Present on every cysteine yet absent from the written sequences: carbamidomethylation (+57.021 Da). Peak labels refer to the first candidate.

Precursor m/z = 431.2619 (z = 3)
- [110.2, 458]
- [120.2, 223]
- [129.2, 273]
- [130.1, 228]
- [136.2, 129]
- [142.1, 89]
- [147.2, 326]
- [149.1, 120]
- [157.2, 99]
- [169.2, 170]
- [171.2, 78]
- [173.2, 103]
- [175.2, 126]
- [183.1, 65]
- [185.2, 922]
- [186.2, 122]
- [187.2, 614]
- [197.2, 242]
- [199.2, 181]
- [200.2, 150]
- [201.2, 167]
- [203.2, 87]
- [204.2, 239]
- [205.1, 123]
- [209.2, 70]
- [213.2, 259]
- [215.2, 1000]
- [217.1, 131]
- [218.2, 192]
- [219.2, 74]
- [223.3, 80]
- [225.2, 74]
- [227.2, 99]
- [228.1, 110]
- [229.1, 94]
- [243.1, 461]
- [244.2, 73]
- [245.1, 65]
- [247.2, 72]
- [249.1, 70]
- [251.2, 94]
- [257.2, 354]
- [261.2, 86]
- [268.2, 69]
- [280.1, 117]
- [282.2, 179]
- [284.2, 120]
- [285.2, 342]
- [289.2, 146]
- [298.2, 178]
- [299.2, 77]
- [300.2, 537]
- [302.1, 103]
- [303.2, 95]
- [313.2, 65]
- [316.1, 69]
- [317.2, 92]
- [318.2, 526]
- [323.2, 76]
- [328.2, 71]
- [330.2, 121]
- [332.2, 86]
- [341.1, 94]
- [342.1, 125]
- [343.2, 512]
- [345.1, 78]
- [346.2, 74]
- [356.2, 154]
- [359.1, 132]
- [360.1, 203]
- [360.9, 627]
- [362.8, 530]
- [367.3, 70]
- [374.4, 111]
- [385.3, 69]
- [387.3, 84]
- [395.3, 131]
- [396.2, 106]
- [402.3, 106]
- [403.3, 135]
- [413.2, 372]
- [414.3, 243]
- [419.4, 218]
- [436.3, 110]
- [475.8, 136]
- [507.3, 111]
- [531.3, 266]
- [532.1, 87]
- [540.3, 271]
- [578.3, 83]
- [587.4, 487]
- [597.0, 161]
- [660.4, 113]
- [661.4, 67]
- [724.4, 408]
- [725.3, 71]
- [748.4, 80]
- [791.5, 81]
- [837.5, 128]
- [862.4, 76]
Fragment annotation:
147.2 → y1
218.2 → y2
289.2 → y3
402.3 → y4
587.4 → y6
724.4 → y7
362.8 → y7++
837.5 → y8
419.4 → y8++
475.8 → y9++
360.9 → y10+++
597.0 → y11++
213.2 → b2
342.1 → b3
385.3 → y4-NH3
185.2 → a2
540.3 → y10++ or a5
110.2 → H immonium
725.3 → y7 isotope
Peptide: VIELLHGQLAAK (0.99)
Modified residues: none; Monoisotopic mass: 1290.7660 Da; Mass error: -1.6 ppm; Matched intensity: 30%; Bonds covered: 10 of 11; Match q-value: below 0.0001; Order taken from the database: G7-Q8

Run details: Sample conditions: organism: Salmonella enterica serovar Typhimurium; material: cells; medium: M9CA medium with glucose. Cleavage enzyme: trypsin. The mass spectrometer used for acquisition was Orbitrap Fusion Lumos. Low-resolution MS/MS; allow 0.5 m/z on fragment masses.